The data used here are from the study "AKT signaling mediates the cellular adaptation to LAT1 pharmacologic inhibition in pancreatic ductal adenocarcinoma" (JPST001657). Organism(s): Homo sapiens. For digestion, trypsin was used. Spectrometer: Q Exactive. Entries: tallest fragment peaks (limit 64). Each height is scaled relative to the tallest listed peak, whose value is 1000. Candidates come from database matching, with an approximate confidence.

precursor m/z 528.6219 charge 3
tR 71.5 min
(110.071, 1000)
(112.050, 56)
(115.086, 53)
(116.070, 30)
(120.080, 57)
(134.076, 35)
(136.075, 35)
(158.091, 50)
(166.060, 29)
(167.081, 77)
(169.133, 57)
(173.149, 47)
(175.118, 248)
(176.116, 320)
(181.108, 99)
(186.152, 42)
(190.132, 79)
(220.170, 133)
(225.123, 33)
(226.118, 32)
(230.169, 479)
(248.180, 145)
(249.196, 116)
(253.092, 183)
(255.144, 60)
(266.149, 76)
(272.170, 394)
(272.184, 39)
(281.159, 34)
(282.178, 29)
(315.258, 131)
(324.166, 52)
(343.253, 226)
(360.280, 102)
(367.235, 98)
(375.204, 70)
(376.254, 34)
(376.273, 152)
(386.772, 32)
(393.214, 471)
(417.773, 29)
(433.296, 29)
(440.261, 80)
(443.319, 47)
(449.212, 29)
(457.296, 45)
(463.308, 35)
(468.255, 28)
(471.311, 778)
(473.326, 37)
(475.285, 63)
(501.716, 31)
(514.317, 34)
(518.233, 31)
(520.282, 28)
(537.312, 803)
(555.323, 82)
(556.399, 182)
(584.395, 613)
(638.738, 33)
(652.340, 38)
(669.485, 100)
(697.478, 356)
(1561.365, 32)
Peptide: [+229.1629]-LQLIHDPVS[+79.9663]PR
Chance of being right: 0.99
Modified residues: a TMT 6/10/11-plex tag on the N-terminus and phosphorylation on S9 | Formula: C65[13C]4H116N18[15N]O21P | Monoisotopic mass: 1582.8435 Da | Share of listed intensity explained: 65% | Bond coverage: 8 of 10 | Taxon: Homo sapiens | Residues the ladder does not order: P7-S9
Assigned peaks:
- 110.07: imm H
- 158.09: y1-NH3
- 175.12: y1
- 230.17: cleaved tag
- 253.09: HD internal
- 255.14: y2-NH3
- 272.17: y2
- 315.26: a1
- 343.25: b1
- 417.77: b5++
- 440.26: y4-H3PO4
- 443.32: a2
- 449.21: HDPV internal
- 471.31: b2
- 475.29: b6++
- 537.31: y5-H3PO4
- 556.40: a3
- 584.40: b3
- 652.34: y6-H3PO4
- 669.49: a4
- 697.48: b4